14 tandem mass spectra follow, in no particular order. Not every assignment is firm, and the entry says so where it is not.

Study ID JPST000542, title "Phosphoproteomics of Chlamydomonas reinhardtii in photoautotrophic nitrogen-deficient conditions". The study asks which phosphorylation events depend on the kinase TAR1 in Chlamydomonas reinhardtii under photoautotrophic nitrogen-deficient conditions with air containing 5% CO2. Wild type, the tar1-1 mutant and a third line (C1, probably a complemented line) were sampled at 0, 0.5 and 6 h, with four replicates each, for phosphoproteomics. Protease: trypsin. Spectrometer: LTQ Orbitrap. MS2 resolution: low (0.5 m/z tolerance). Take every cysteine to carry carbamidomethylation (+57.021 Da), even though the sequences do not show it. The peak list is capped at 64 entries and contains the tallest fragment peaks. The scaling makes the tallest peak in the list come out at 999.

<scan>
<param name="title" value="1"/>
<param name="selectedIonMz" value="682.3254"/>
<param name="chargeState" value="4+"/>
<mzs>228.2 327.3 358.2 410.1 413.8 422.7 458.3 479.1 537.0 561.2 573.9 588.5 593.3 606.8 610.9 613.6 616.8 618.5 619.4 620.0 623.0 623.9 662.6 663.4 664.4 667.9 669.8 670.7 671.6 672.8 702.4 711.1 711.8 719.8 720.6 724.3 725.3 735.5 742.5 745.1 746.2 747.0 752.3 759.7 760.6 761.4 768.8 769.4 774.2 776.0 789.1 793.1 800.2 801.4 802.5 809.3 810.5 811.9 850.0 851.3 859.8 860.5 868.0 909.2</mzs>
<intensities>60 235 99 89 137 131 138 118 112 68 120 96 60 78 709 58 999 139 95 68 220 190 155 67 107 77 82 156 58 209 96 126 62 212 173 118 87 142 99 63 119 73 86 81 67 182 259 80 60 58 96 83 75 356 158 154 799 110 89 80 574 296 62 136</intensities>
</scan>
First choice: no peptide assigned

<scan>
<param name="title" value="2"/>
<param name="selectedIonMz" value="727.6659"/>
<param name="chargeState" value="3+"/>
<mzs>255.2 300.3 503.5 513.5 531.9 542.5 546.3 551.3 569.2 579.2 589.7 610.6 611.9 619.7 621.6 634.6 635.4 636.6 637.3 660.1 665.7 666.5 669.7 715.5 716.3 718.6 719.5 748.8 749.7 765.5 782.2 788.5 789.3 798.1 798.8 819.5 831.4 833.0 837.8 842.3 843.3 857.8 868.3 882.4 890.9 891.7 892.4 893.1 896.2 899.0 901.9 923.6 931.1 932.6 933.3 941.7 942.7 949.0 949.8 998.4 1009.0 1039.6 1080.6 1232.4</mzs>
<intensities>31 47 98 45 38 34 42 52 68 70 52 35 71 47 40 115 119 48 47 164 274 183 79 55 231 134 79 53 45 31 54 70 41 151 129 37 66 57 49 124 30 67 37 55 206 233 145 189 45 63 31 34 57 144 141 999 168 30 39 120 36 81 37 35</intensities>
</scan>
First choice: DALTWNDERPST[+79.9663]PDDIKK [80%] / DALTWNDERPS[+79.9663]TPDDIKK [15%]
Interpreted peaks (first sequence): 300.3 -> b3, 503.5 -> y4, 551.3 -> b9^2, 569.2 -> b5-18, 634.6 -> y11-98^2 or b11-18^2, 665.7 -> y16^3, 715.5 -> y6, 798.1 -> y13^2, 842.3 -> y14-98^2, 890.9 -> y14^2, 892.4 -> y15-98^2, 932.6 -> y15-18^2, 941.7 -> y15^2, 949.0 -> y16-98^2, 998.4 -> y16^2, 1080.6 -> y9

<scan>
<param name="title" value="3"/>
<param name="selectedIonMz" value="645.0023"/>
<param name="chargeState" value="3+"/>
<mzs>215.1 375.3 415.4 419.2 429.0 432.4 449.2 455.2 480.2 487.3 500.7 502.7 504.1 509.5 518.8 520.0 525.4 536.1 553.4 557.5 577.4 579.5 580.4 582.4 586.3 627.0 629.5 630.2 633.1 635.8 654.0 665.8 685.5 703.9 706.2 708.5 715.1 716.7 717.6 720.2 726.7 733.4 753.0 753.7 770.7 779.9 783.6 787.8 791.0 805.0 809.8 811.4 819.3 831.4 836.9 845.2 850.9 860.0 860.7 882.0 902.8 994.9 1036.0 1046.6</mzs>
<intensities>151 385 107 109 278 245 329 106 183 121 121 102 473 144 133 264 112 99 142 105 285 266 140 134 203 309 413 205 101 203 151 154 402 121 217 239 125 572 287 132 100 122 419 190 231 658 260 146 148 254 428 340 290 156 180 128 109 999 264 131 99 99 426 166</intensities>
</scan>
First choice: DVTIAPEQVTYIVEEAR [85%] / other [15%]
Formula: C85H137N21O30
Order not fixed by the main ion series: D1-V2, A5-Y11, E15-R17
Interpreted peaks: 215.1 -> b2, 375.3 -> y3, 504.1 -> y4, 586.3 -> y5-17, 665.8 -> b12^2, 716.7 -> y6, 753.0 -> y13^2, 779.9 -> b14^2, 809.8 -> y14^2, 860.0 -> y15^2

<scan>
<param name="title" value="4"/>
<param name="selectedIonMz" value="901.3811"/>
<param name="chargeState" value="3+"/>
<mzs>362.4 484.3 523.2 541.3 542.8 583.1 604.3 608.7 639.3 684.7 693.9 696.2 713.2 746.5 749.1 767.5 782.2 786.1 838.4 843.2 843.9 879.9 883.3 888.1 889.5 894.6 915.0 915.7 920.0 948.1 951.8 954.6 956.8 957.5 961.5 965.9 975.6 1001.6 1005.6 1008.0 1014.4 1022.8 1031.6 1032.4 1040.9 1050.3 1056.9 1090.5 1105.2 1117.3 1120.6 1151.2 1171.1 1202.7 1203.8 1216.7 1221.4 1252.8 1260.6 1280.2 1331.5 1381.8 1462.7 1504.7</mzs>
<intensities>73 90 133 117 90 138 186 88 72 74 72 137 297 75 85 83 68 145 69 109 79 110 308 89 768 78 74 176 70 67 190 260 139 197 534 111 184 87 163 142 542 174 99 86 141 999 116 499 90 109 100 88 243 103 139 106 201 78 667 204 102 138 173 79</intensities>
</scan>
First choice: not identified

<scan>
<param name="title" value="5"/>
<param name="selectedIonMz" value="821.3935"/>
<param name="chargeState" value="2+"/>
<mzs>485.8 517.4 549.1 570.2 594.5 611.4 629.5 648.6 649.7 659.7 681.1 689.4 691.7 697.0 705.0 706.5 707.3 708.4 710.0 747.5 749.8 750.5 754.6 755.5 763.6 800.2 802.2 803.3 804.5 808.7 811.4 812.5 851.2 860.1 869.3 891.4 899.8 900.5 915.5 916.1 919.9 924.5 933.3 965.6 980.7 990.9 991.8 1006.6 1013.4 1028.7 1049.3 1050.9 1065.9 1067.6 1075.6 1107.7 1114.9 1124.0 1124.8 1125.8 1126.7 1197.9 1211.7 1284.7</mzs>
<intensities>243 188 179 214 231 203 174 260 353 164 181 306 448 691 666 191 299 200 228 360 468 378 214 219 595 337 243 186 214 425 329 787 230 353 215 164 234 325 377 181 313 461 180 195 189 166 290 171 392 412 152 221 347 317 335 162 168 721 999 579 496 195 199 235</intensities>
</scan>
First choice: unknown

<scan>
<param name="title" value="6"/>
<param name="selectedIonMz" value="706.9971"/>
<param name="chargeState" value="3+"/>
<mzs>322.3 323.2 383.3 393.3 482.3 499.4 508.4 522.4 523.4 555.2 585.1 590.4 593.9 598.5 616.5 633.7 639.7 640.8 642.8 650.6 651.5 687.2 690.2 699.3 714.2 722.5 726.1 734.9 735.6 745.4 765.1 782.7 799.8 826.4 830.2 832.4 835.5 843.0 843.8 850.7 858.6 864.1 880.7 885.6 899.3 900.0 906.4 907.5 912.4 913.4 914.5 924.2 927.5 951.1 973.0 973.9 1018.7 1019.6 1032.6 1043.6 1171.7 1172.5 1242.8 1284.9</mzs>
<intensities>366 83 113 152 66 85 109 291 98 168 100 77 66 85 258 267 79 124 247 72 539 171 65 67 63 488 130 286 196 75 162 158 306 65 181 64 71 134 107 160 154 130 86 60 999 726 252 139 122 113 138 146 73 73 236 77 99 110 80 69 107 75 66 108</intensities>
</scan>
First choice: AAM[+15.9949]S[+79.9663]VDTAKLEALAEEAFR [95%]
Formula: C87H144N23O34PS
Order not fixed by the main ion series: A1-S4, D6-E11
Interpreted peaks: 322.3 -> y2, 393.3 -> y3, 522.4 -> y4, 523.4 -> y4+i, 555.2 -> y15^3, 593.9 -> b12-98^2, 598.5 -> b11-18^2, 642.8 -> b12^2, 650.6 -> b13-98^2, 651.5 -> y5, 699.3 -> b13^2, 722.5 -> y6, 726.1 -> b14-18^2, 734.9 -> b14^2, 745.4 -> b8-98, 782.7 -> y14^2, 799.8 -> b15^2, 832.4 -> y15^2, 835.5 -> y7, 850.7 -> b17-98^2, 864.1 -> b16^2, 899.3 -> b17^2, 906.4 -> y8, 907.5 -> y8+i, 924.2 -> b18-98^2, 973.0 -> b18^2

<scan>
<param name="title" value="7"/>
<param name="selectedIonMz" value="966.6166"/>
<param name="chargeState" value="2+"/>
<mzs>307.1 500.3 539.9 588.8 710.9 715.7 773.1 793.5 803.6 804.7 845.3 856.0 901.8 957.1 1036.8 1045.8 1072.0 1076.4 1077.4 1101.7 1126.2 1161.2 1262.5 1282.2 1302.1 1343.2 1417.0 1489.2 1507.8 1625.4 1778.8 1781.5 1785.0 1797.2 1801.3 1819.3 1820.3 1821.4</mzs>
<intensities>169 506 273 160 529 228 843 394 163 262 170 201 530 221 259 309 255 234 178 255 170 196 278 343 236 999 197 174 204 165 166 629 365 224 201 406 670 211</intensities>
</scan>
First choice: no reliable match

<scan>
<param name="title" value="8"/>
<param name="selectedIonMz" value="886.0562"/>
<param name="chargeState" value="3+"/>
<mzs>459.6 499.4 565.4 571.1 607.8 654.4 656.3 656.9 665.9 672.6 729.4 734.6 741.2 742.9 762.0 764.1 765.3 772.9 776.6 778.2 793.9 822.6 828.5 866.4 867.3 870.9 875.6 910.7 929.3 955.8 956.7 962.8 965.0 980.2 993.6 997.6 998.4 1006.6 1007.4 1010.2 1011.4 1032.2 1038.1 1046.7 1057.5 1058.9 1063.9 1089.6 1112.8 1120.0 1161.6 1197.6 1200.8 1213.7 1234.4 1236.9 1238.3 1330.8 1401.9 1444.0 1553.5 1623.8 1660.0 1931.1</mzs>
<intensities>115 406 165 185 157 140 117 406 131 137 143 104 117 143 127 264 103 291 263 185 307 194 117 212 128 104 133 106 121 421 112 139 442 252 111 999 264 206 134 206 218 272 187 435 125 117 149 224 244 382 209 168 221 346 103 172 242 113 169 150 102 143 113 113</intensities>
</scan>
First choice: EADGPALEDDSTEITDPTAYFENR [90%]
Formula: C112H166N28O47
Order not fixed by the main ion series: E1-A6, E8-D10, S11-E13, P17-A19, E22-R24
Interpreted peaks: 499.4 -> y8^2, 565.4 -> y4, 654.4 -> b7, 656.9 -> b13-18^2, 665.9 -> b13^2, 764.1 -> b15-18^2, 772.9 -> b15^2, 822.6 -> y14^2, 955.8 -> b19-18^2, 965.0 -> b19^2, 997.6 -> y8, 1046.7 -> b20^2, 1058.9 -> y18^2, 1112.8 -> y9, 1120.0 -> b21^2, 1213.7 -> y10, 1330.8 -> b13, 1660.0 -> b16

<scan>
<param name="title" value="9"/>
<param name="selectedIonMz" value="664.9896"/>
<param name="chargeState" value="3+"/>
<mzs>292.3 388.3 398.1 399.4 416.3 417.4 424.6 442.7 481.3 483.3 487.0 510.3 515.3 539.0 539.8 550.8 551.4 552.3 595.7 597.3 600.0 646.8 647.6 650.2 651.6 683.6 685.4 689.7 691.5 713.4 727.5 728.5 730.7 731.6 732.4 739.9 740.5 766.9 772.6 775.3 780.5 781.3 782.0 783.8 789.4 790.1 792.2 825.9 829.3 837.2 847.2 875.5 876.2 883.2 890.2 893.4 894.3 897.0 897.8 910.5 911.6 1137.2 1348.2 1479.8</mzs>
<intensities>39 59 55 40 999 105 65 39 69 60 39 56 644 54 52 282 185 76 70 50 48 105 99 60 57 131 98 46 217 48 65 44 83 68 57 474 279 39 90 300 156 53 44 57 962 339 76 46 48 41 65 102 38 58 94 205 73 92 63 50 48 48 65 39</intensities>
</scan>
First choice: no reliable match

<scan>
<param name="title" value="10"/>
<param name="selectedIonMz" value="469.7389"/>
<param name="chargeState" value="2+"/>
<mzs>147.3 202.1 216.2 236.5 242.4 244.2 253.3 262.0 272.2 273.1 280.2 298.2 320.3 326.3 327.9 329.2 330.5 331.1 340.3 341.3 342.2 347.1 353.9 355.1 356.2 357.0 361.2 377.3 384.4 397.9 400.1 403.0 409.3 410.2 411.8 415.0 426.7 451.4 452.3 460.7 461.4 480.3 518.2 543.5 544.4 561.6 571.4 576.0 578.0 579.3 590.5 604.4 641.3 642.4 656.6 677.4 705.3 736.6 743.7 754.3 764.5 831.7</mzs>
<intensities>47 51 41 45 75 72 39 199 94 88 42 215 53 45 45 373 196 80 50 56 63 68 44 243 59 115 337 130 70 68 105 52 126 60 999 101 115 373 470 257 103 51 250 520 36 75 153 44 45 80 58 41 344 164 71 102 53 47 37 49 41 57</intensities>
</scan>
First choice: SPLS[+79.9663]LVSR [75%] / other [25%]
Interpreted peaks: 244.2 -> y2-18, 262.0 -> y2, 272.2 -> y5-98^2, 280.2 -> b3-18, 298.2 -> b3, 329.2 -> y6-98^2, 361.2 -> y3, 377.3 -> y7-98^2, 460.7 -> p-18^2, 480.3 -> b5-98, 543.5 -> y5-98, 544.4 -> y5-98+i, 579.3 -> b6-98, 641.3 -> y5, 642.4 -> y5+i, 656.6 -> y6-98, 677.4 -> b6, 754.3 -> y6, 764.5 -> b7

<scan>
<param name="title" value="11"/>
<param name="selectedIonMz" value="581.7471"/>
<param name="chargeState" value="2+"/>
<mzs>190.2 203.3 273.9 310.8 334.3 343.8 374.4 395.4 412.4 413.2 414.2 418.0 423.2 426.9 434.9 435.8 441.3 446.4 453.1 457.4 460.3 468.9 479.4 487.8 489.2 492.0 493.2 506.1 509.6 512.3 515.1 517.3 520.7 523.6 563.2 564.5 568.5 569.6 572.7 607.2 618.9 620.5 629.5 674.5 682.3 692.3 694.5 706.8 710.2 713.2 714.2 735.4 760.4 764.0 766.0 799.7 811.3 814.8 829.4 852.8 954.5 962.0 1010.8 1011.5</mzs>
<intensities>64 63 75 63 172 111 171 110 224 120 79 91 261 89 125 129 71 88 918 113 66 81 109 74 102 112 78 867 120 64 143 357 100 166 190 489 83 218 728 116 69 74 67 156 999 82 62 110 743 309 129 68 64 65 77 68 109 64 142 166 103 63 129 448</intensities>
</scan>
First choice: unassigned

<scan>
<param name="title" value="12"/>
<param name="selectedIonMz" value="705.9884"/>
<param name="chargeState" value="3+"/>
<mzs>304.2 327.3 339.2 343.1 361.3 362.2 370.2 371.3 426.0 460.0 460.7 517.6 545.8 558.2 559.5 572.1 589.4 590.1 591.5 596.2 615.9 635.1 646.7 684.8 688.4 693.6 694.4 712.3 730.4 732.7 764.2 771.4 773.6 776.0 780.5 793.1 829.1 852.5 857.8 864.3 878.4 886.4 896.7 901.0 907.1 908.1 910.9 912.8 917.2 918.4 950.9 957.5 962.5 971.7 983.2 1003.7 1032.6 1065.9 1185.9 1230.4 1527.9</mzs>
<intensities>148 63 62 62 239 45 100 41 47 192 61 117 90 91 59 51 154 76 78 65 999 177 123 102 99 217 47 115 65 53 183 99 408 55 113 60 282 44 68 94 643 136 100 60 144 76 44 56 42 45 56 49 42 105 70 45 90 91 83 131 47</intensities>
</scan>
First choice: no confident match

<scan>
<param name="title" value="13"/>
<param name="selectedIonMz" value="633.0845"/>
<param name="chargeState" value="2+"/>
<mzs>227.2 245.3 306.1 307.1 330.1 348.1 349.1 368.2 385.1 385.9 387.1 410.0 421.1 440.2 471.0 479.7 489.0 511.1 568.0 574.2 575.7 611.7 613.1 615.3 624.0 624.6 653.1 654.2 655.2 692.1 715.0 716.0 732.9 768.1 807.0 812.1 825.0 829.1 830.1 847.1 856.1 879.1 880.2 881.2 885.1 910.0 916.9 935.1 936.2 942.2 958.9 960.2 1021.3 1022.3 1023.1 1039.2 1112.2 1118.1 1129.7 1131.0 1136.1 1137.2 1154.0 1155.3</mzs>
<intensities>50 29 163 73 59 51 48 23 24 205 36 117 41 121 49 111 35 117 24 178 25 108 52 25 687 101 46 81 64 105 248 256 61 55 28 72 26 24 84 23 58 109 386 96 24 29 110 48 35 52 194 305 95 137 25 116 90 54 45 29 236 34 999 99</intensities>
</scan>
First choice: no reliable match

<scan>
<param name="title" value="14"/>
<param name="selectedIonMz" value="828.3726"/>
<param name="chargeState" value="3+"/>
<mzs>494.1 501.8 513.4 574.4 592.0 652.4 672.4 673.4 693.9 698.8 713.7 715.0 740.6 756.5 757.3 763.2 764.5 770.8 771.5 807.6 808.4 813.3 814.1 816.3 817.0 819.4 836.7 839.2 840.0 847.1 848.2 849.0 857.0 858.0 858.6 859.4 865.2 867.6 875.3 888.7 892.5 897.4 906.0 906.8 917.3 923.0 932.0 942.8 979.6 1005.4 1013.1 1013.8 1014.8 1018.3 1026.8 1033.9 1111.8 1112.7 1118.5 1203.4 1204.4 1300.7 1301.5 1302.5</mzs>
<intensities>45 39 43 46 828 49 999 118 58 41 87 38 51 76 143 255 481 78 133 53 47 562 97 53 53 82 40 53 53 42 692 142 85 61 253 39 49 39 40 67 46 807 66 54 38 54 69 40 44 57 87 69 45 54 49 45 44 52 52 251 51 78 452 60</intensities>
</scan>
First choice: no peptide assigned